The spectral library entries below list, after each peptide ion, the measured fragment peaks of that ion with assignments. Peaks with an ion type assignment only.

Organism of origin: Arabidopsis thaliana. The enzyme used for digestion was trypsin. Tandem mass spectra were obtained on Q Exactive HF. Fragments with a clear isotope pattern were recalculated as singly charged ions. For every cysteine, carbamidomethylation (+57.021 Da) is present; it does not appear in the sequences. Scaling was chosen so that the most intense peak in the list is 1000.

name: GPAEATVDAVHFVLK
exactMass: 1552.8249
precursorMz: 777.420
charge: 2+
ms2:
- [127.087, 445, "a2"]
- [129.103, 90, "y1-H2O"]
- [130.087, 58, "y1-NH3"]
- [147.113, 121, "y1"]
- [155.081, 684, "b2"]
- [169.097, 92, "int. PA"]
- [198.124, 92, "a3"]
- [208.109, 70, "b3-H2O"]
- [226.119, 535, "b3"]
- [260.197, 242, "y2"]
- [298.139, 216, "int. PAE"]
- [327.166, 185, "a4"]
- [337.150, 167, "b4-H2O"]
- [355.161, 359, "b4"]
- [359.265, 109, "y3"]
- [369.176, 84, "int. PAEA"]
- [384.202, 64, "int. VHF"]
- [398.205, 134, "a5"]
- [408.186, 91, "b5-H2O"]
- [426.197, 211, "b5"]
- [506.333, 145, "y4"]
- [509.234, 114, "b6-H2O"]
- [527.243, 94, "b6"]
- [608.304, 109, "b7-H2O"]
- [643.393, 312, "y5"]
- [813.501, 196, "y7"]
- [928.524, 606, "y8"]
- [1027.595, 492, "y9"]
- [1048.504, 83, "b11"]
- [1128.639, 877, "y10"]
- [1182.652, 57, "y11-NH3"]
- [1195.583, 148, "b12"]
- [1199.679, 710, "y11"]
- [1310.721, 56, "y12-H2O"]
- [1328.724, 355, "y12"]
- [1399.766, 146, "y13"]
- [1496.816, 118, "y14"]
- [1553.828, 1000, "precursor"]
Posterior probability: 99%